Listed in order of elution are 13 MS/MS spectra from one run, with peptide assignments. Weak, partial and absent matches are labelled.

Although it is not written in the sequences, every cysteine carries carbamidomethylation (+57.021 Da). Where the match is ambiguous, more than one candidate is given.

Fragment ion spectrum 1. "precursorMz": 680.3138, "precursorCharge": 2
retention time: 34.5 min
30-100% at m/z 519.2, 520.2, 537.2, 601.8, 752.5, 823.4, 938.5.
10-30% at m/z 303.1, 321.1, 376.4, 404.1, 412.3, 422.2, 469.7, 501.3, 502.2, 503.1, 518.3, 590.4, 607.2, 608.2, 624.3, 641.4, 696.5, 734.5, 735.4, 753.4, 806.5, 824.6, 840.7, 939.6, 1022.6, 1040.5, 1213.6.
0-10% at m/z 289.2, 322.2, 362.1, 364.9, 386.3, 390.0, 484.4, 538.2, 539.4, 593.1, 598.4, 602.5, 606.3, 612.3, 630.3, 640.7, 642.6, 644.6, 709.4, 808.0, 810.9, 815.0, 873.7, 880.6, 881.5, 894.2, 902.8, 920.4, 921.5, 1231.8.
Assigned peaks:
  303.1 b2-H2O
  321.1 b2
  404.1 b3-H2O
  412.3 y7++
  422.2 b3
  518.3 y4
  519.2 b4-H2O
  520.2 y9++
  537.2 b4
  538.2 b4 13C
  601.8 y10++
  608.2 b5
  735.4 y6-NH3
  752.5 y6
  753.4 y6 13C
  823.4 y7
  824.6 y7 13C
  938.5 y8
  939.6 y8 13C
  1040.5 b9-NH3
  1213.6 b10
Top hit: (fo)-EYTDASFTNRK [probable]
Theoretical neutral mass: 1358.6103 Da | Precursor error: +2.0 ppm | Explained intensity: 62% | Taxon: Homo sapiens

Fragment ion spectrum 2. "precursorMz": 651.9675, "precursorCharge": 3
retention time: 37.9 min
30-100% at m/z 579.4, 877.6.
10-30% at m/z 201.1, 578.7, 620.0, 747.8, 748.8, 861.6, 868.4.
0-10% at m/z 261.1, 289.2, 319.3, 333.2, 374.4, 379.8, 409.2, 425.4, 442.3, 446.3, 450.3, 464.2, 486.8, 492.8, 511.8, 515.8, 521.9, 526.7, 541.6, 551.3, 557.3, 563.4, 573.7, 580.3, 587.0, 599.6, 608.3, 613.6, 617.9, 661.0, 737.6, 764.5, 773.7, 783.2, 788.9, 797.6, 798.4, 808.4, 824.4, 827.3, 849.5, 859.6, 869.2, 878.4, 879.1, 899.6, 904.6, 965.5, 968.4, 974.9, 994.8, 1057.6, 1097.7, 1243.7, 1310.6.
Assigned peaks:
  201.1 b2
  409.2 y3
  557.3 b6
  573.7 b10++
  579.4 y15-H2O+++
  737.6 y6
  747.8 y12++
  798.4 y13++
  808.4 y7
  827.3 y14++ or b8-H2O
  868.4 y15-H2O++
  877.6 y15++
Top hit: TVTGTPCQDWAAQEPHR [confident]
Theoretical neutral mass: 1952.8799 Da | Precursor error: +0.4 ppm | Explained intensity: 46% | Taxon: Homo sapiens

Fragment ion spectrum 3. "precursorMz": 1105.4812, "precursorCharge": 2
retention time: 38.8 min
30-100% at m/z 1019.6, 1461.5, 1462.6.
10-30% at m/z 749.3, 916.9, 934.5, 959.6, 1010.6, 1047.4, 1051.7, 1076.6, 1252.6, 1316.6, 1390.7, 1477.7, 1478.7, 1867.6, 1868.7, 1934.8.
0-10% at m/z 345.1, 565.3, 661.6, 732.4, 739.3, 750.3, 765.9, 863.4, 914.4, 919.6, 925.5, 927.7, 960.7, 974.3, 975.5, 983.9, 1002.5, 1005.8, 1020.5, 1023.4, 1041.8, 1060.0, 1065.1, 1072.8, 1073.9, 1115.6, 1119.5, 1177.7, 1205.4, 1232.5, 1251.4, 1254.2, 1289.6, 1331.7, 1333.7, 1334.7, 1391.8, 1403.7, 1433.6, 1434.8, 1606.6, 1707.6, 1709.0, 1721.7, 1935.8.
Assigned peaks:
  565.3 y4
  732.4 y6-NH3
  739.3 y12++
  749.3 y6
  750.3 y6 13C
  925.5 y15-H2O++
  934.5 y15++
  959.6 y8
  960.7 y8 13C
  983.9 y16++
  1010.6 y17-H2O++
  1019.6 y17++
  1115.6 y9
  1251.4 b11
  1316.6 y10-NH3
  1333.7 y10
  1334.7 y10 13C
  1390.7 y11
  1391.8 y11 13C
  1433.6 a13
  1461.5 b13
  1462.6 b13 13C
  1477.7 y12
  1478.7 y12 13C
  1606.6 y13
  1707.6 y14
  1867.6 y15
  1868.7 y15 13C
  1934.8 b17
  1935.8 b17 13C
Top hit: GDAVCTESGW(diox)RPLPSCEEK [probable]
Theoretical neutral mass: 2208.9416 Da | Precursor error: +2.8 ppm | Explained intensity: 67% | Taxon: Homo sapiens

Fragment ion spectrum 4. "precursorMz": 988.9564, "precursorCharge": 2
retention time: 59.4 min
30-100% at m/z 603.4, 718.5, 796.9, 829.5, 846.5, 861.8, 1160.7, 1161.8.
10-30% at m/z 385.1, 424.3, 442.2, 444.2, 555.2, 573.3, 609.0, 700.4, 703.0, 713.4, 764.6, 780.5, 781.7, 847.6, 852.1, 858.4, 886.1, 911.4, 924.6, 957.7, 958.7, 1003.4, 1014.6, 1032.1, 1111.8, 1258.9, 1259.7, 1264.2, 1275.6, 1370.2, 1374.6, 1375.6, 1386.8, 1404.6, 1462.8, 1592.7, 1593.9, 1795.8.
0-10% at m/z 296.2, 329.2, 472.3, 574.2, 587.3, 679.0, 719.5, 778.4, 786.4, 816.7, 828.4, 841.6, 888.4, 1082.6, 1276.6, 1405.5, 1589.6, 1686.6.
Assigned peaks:
  385.1 b3
  424.3 b4-H2O
  442.2 b4
  555.2 b5-H2O
  573.3 b5
  603.4 y5
  700.4 y6-H2O
  703.0 y11++
  718.5 y6
  719.5 y6 13C
  796.9 y13++
  828.4 y7-H2O
  829.5 y7-NH3
  846.5 y7
  847.6 y7 13C
  852.1 b14++
  861.8 y14++
  1003.4 b8
  1160.7 y9
  1161.8 y9 13C
  1259.7 b10
  1275.6 y10
  1276.6 y10 13C
  1374.6 b11
  1375.6 b11 13C
  1386.8 y11-H2O
  1404.6 y11
  1405.5 y11 13C
  1589.6 b13
  1592.7 y13
Top hit: (fo)-QVEGMEDWKQDSQLQK [probable]
Theoretical neutral mass: 1975.8946 Da | Precursor error: +1.9 ppm | Explained intensity: 65% | Taxon: Homo sapiens

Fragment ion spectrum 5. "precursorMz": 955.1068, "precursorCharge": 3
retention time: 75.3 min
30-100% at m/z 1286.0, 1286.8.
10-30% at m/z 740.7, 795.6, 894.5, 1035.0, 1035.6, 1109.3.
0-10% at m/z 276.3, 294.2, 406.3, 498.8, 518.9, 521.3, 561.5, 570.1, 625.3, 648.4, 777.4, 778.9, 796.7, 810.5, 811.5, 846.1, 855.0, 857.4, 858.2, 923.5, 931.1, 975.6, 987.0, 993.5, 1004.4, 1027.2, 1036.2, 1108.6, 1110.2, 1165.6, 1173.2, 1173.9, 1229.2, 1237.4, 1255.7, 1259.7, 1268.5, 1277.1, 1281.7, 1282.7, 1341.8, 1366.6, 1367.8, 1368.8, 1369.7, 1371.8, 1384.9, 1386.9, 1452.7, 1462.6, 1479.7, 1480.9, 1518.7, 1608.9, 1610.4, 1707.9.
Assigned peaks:
  276.3 b2-H2O
  294.2 b2
  521.3 y4
  648.4 b5
  740.7 y12++
  777.4 b6-H2O
  795.6 b6
  796.7 b6 13C
  810.5 y6
  894.5 y22-H2O+++ or y22-NH3+++
  923.5 y7
  975.6 b8-H2O
  993.5 b8
  1035.0 y17++
  1108.6 y18++
  1173.2 y19++
  1237.4 y20++
  1255.7 b10
  1281.7 y10
  1282.7 y10 13C
  1286.0 y21++
  1384.9 b11
  1479.7 y12
  1480.9 y12 13C
  1608.9 y13
  1707.9 y14
Top hit: (fo)-HQPQEFPTYVEPTNDEICEAFRK [likely]

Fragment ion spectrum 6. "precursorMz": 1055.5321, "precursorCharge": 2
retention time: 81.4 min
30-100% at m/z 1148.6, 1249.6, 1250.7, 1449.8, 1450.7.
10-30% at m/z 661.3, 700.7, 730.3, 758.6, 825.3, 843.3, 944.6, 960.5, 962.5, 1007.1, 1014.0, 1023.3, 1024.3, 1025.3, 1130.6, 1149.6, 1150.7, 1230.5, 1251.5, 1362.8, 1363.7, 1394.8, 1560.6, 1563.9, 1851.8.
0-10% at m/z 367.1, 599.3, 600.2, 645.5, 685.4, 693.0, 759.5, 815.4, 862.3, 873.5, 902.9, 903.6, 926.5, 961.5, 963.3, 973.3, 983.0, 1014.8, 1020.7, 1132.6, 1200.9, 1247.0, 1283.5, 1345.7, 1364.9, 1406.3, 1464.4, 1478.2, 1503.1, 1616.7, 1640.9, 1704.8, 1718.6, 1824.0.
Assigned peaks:
  645.5 y6
  661.3 b6
  730.3 b7-H2O
  758.6 y7
  873.5 y8
  944.6 b9-H2O
  960.5 y9
  961.5 y9 13C
  962.5 b9
  963.3 b9 13C
  1130.6 y11-H2O
  1132.6 b11-H2O
  1148.6 y11
  1149.6 y11 13C
  1249.6 y12
  1250.7 y12 13C
  1345.7 y13-NH3
  1362.8 y13
  1363.7 y13 13C
  1449.8 y14
  1450.7 y14 13C
Top hit: YED(-h2o)GTLSLTSTSDLQSGIIK [unlikely]; alternatively YEDGT(-h2o)LSLTSTSDLQSGIIK [unlikely]; alternatively YE(-h2o)DGTLSLTSTSDLQSGIIK [unlikely]

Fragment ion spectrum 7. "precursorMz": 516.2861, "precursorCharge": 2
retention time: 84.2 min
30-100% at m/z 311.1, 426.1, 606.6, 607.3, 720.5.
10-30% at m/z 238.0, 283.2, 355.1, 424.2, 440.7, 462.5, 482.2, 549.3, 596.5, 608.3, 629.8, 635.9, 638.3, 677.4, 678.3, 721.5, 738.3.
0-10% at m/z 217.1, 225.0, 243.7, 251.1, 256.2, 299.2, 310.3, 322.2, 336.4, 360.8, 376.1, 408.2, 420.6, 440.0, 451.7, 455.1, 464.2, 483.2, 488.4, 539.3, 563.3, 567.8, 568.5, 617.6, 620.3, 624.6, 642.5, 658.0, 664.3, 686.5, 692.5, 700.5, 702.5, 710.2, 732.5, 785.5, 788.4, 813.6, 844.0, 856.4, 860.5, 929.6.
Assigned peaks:
  238.0 b2-H2O
  256.2 b2
  322.2 y2
  355.1 b3
  408.2 b4-H2O
  426.1 b4
  549.3 y4
  596.5 b6
  606.6 y5
  677.4 y6
  678.3 y6 13C
  692.5 b7-H2O
Top hit: (fo)-QVVAGLNFR [probable]
Theoretical neutral mass: 1030.5560 Da | Precursor error: +1.6 ppm | Explained intensity: 27% | Taxon: Homo sapiens

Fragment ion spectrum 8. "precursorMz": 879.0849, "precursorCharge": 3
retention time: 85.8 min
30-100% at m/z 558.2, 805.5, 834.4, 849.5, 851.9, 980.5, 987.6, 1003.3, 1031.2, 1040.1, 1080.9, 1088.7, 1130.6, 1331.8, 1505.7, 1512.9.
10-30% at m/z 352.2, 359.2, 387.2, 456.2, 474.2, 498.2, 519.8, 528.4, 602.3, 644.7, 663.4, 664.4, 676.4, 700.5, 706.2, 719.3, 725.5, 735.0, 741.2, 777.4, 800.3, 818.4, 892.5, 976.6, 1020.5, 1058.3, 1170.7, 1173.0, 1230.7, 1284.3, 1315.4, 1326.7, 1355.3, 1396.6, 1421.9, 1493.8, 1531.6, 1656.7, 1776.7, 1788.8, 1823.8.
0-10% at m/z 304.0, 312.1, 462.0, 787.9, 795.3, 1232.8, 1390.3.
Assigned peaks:
  304.0 y2
  387.2 b6++
  676.4 b5
  777.4 y6
  980.5 y17++
  987.6 b8 or b17++
  1003.3 y8
  1031.2 y18++
  1080.9 y19++
  1232.8 y10
  1331.8 y11
Top hit: (fo)-YHFVTPLTSMVVTKPEDNEDER [likely]

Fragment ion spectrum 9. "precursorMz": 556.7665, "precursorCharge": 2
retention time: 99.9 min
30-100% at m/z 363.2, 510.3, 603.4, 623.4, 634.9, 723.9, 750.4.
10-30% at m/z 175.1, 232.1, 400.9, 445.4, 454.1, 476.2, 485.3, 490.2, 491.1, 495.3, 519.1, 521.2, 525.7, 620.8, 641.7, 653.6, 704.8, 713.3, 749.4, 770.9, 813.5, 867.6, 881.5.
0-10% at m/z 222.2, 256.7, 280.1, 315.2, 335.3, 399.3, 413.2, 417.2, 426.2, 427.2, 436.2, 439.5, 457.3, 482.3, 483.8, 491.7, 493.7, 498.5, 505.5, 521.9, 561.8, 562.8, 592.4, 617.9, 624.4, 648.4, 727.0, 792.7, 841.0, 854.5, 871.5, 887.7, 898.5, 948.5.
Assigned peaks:
  175.1 y1
  232.1 y2
  363.2 y3
  490.2 b4
  510.3 y4
  603.4 b5
  623.4 y5
  624.4 y5 13C
  750.4 b6
  881.5 b7
Top hit: (fo)-TSCLLFMGR [probable]
Theoretical neutral mass: 1111.5154 Da | Precursor error: +2.7 ppm | Explained intensity: 37% | Taxon: Homo sapiens

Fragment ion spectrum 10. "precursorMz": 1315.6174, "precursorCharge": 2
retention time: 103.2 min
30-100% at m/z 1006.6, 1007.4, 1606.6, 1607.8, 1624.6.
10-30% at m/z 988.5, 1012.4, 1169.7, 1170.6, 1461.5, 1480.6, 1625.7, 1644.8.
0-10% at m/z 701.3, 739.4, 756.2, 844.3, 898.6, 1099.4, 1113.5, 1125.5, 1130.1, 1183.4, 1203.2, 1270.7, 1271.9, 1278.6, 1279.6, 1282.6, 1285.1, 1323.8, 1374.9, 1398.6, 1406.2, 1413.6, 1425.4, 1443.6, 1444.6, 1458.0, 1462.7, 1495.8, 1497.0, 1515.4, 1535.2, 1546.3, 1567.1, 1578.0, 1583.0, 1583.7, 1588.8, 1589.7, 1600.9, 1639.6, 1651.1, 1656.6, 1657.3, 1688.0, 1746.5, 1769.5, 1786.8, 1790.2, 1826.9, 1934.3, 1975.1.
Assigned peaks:
  739.4 b7-H2O
  844.3 b8
  988.5 y9-H2O
  1006.6 y9
  1007.4 y9 13C
  1012.4 b9-H2O
  1099.4 b10-H2O
  1169.7 y10
  1170.6 y10 13C
  1270.7 y11
  1398.6 y12
  1443.6 b13-H2O
  1461.5 b13
  1462.7 b13 13C
  1495.8 y13-H2O
  1497.0 y13-H2O 13C
  1600.9 y14
  1606.6 b14-H2O
  1607.8 b14-H2O 13C
  1624.6 b14
  1625.7 b14 13C
  1786.8 y15
Top hit: (fo)-NTEILTGSWSDQTYPEGTQAIYK [unlikely]

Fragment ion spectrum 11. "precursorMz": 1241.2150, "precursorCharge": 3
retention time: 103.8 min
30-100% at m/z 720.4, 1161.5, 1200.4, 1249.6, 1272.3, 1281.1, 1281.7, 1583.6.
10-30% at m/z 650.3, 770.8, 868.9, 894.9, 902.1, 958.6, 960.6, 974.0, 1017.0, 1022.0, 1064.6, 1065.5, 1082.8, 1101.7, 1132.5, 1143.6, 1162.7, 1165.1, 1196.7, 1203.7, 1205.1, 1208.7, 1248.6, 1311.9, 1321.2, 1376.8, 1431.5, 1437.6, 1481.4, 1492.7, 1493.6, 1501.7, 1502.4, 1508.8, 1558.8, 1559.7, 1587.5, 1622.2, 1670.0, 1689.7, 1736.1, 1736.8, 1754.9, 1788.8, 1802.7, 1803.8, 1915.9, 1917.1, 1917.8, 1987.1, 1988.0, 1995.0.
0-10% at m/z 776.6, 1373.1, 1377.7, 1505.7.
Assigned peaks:
  720.4 b6
  894.9 y17-H2O++
  902.1 b15++
  958.6 b16++
  960.6 y18++
  1017.0 y19++
  1064.6 y10
  1065.5 y10 13C
  1082.8 y20++
  1161.5 y11
  1248.6 y12
  1272.3 b22-H2O++
  1281.1 b22++
  1492.7 y27-H2O++
  1501.7 y27++
  1505.7 y14
  1508.8 b27++
  1558.8 b13
  1583.6 y28++
  1689.7 b14
  1802.7 b15
  1803.8 b15 13C
  1915.9 b16
  1917.1 b16 13C
  1987.1 b17
Top hit: (fo)-ADDKVYPGEQYTYMLLATEEQSPGEGDGNCVTR [unlikely]

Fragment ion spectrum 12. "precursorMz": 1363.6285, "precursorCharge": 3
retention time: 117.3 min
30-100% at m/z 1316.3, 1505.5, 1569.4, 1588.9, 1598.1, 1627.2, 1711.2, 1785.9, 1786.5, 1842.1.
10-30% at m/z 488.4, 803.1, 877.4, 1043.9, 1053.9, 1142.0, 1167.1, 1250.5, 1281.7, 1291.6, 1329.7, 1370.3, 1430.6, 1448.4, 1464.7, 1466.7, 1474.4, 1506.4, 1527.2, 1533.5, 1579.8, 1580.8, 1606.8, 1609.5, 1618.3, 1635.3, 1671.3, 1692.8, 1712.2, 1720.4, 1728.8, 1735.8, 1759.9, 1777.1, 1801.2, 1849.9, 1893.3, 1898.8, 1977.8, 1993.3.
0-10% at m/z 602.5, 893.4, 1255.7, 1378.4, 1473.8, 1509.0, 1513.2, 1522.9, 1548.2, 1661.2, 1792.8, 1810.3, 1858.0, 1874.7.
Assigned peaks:
  488.4 y4
  602.5 y5-NH3
  877.4 y7
  1142.0 y30+++
  1255.7 b22++
  1316.3 y22++
  1430.6 a13
  1448.4 b26-H2O++
  1464.7 y12
  1505.5 y25++
  1569.4 y27++
  1579.8 y13
  1580.8 y13 13C
  1598.1 b28-H2O++ or b28-NH3++
  1606.8 b28++
  1618.3 y28-H2O++
  1627.2 y28++
  1671.3 b29++
  1692.8 y14
  1735.8 b30++
  1785.9 y31++
  1801.2 b31++
  1842.1 y32++
  1849.9 b32++
  1893.3 b33++
  1898.8 y33++
Top hit: EYLIM(ox)GLDGATYDLEGHPQ(deam)YLLDSNSWIEEMPSER [possible]; alternatively EYLIM(ox)GLDGATYDLEGHPQYLLDSN(deam)SWIEEMPSER [unlikely]

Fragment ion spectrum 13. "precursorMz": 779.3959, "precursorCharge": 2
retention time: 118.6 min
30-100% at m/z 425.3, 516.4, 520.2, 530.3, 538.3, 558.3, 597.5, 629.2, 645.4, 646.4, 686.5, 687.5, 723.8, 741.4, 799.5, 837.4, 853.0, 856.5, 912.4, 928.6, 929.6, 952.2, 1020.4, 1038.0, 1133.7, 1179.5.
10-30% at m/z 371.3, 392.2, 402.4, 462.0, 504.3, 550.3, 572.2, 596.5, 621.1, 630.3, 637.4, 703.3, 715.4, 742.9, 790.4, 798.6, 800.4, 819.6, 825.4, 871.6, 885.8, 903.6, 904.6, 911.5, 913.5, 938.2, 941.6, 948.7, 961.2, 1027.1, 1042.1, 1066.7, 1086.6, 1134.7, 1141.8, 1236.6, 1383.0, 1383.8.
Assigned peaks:
  392.2 a3
  425.3 y3
  538.3 y4
  637.4 y5
  703.3 b6-H2O
  790.4 b7-H2O
  819.6 y7-H2O
  837.4 y7
  903.6 b8-H2O
  904.6 b8-H2O 13C
  1020.4 b9
  1133.7 b10
  1134.7 b10 13C
Top hit: (fo)-EDFTSLSLVLYSR [likely]; alternatively EDFT(fo)SLSLVLYSR [unlikely]

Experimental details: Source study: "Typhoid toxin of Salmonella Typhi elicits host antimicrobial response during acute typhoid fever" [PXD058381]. Organism(s): Homo sapiens. Experimental condition: material: blood plasma, immunodepleted of 14 abundant proteins. The proteins were cleaved with trypsin. The peptide ions were fragmented by CID; the mass spectrometer was LTQ Orbitrap Elite. Fragments were measured at unit resolution, so match them within 0.5 m/z.